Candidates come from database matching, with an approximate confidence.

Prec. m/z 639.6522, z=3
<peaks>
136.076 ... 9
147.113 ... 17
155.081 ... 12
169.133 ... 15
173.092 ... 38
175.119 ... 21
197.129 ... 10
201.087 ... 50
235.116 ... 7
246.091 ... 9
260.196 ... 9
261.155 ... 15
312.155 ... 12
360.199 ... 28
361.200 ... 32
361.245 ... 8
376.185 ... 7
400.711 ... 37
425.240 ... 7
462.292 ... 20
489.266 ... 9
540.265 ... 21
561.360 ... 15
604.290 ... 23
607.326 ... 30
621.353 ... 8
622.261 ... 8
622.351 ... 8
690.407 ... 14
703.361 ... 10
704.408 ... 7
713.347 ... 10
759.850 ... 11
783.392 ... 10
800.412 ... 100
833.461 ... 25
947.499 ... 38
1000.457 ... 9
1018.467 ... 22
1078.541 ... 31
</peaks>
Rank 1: EAKTETATEGVPVDLDNK, probability 0.99
Mods: none; Molecular formula: C80H133N21O33; Monoisotopic mass: 1915.9375 Da; Intensity explained: 55%; Bond coverage: 9 of 17; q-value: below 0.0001; Precursor neutral mass: 1915.935 Da
What each peak is:
- y1, 147.113
- y2, 261.155
- y3, 376.185
- y4, 489.266
- y5, 604.290
- y6, 703.361
- y7, 800.412
- y7^2+, 400.711
- b2, 201.087
- b10, 1018.467
- y7-NH3, 783.392
- b3-NH3, 312.155
- b7-H2O, 713.347
- b10-H2O, 1000.457
- a2, 173.092
- internal-VP-CO, 169.133
- internal-VP, 197.129
- internal-PVDL, 425.240
- internal-PVDLD, 540.265

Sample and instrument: The sample was taken from Maribacter sp. MAR_2009_72. The sample: strain: MAR_2009_72 (DSM 29384); material: cells; medium: HaHa_100V with 0.3 g/L casamino acids; treatment: galactose; dose: 2 g/L; time: harvest at OD600 0.25. Proteins were digested with trypsin. Acquisition details: instrument Q Exactive HF, fragmentation HCD.